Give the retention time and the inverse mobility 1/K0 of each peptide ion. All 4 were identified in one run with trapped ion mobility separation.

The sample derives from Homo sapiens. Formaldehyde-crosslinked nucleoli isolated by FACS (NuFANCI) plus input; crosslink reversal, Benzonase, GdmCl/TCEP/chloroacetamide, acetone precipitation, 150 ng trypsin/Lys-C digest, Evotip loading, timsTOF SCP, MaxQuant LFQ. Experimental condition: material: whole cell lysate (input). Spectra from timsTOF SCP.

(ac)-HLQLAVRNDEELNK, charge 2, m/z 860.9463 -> 1/K0 1.130, RT 31.3 min
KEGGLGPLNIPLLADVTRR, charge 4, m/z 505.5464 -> 1/K0 0.789, RT 51.3 min
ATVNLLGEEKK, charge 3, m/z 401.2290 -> 1/K0 0.710, RT 22.6 min
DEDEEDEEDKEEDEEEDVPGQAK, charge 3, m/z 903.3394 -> 1/K0 0.933, RT 16.9 min